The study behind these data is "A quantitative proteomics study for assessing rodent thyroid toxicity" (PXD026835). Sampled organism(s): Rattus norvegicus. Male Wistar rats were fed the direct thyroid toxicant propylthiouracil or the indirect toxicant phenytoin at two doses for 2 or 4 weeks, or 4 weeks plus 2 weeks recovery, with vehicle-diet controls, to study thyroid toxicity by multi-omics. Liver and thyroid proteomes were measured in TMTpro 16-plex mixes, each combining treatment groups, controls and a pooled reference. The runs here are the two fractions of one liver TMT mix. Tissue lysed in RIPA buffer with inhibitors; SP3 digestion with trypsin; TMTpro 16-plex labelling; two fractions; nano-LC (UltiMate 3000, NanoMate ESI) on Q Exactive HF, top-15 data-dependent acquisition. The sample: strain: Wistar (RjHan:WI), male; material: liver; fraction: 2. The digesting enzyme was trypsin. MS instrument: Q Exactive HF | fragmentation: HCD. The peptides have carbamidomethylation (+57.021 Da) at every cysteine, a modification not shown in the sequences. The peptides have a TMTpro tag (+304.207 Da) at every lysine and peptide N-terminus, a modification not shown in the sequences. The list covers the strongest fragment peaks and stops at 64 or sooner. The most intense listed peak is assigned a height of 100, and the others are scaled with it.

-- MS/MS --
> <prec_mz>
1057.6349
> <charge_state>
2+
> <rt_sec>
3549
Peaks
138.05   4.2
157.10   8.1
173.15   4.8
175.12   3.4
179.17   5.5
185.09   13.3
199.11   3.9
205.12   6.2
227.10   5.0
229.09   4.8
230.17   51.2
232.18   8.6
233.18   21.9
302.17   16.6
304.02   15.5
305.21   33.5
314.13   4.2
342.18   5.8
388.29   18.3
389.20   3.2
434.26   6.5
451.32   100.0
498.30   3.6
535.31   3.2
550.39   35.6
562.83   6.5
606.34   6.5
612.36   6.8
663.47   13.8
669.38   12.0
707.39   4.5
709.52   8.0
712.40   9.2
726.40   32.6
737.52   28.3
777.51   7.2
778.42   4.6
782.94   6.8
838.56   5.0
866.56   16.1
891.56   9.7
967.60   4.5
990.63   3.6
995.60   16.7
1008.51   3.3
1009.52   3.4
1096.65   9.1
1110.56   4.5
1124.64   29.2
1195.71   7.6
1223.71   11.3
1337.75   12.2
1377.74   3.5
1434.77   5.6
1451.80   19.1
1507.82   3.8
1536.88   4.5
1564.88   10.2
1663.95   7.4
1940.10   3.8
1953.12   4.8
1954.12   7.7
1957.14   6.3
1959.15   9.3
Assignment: KEEEVNNLVK (very strong, 99%)
Elemental formula: C75[13C]21H163N17[15N]6O28; Theoretical neutral mass: 2113.2565 Da; Share of listed intensity explained: 62%; Cleavages seen: 9 of 9; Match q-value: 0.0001; Species: Rattus norvegicus; Neutral mass: 2113.255 Da; Residues whose order the peaks leave open: none
Fragment assignments: internal-NN at 229.09, intact tag at 305.21, internal-NNL at 342.18, y1 at 451.32, y2 at 550.39, b5^2 at 612.36, y3 at 663.47, b6^2 at 669.38, a1 at 709.52, b7^2 at 726.40, b1 at 737.52, y4 at 777.51, b8^2 at 782.94, a2 at 838.56, b2 at 866.56, y5 at 891.56, a3 at 967.60, y6 at 990.63, b3 at 995.60, a4 at 1096.65, b4 at 1124.64, a5 at 1195.71, b5 at 1223.71, b6 at 1337.75, y9 at 1377.74, b7-NH3 at 1434.77, b7 at 1451.80, a8 at 1536.88, b8 at 1564.88, b9 at 1663.95